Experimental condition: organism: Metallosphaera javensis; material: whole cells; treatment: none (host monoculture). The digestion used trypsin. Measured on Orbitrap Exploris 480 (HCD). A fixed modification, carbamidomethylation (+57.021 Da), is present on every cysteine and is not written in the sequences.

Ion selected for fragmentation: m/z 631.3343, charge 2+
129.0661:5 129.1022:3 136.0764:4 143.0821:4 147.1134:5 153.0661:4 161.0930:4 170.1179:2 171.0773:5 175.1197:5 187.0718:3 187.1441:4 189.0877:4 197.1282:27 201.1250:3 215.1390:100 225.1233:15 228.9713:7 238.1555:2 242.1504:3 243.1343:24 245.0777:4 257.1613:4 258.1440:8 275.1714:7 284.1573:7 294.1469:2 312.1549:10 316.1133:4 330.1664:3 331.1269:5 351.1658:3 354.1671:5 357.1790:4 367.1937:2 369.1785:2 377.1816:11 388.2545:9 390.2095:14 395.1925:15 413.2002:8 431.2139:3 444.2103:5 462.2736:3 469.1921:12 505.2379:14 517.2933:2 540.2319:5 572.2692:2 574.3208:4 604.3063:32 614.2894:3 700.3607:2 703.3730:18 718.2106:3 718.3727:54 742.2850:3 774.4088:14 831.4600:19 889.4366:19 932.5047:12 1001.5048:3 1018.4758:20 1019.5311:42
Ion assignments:
y1+ +K 147.11
y2+ +Q 275.17
y3+ +L 388.25
y4+ +E 517.29
y5+ +G 574.32
y7+ +SG 718.37
y8+ +L 831.46
y9+ +T 932.50
y10+ +S 1019.53
b2+ +EI 243.13
b3+ +S 330.17
b4+ +T 431.21
y1-H2O+ 129.10
y2-H2O+ 257.16
y2-NH3+ 258.14
y7-H2O+ 700.36
b2-H2O+ 225.12
b3-H2O+ 312.15
b4-H2O+ 413.20
a2+ 215.14
int ST-CO 161.09
int ST-H2O 171.08
int GE 187.07
int ST 189.09
int IS 201.13
int LQ 242.15
int SGGE 331.13
int GGEL 357.18
Candidate sequences:
* EISTLSGGELQK	0.99
Molecular formula: C53H92N14O21
Calculated monoisotopic mass: 1260.6561 Da
Share of listed intensity explained: 55%
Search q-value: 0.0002